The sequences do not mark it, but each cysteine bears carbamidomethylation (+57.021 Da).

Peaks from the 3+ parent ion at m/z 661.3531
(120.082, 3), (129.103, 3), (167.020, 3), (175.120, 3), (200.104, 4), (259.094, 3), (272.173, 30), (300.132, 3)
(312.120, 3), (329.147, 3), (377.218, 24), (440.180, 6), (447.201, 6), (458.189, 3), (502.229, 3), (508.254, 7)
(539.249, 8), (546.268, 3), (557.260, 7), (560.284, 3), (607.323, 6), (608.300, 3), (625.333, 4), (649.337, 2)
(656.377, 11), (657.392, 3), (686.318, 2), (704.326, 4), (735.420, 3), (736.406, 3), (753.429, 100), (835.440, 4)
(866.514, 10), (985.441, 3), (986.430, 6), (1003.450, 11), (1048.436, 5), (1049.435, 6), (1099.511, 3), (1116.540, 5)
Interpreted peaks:
656.38: y6
753.43: y7
377.22: y7²⁺
866.51: y8
259.09: b2
458.19: b4
557.26: b5
704.33: b6
1003.45: b9
1116.54: b10
129.10: y1-H2O
736.41: y7-NH3
312.12: b3-H2O
440.18: b4-H2O
539.25: b5-H2O
686.32: b6-H2O
985.44: b9-H2O
986.43: b9-NH3
1099.51: b10-NH3
200.10: int(AQ)
300.13: int(GNQ)
329.15: int(EAQ)
447.20: int(FGNQ)
508.25: int(PPNAQ)
607.32: int(PPNAQV)
120.08: imm. F
Plausible peptides: {"Q(deam)EAQVFGNQLIPPNAQVK": "low, 55%", "QEAQ(deam)VFGNQLIPPNAQVK": "very low, 30%"}
The peaks do not settle the modification site.
Taxon: Homo sapiens

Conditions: Material from Homo sapiens was analysed. Fragmentation by HCD.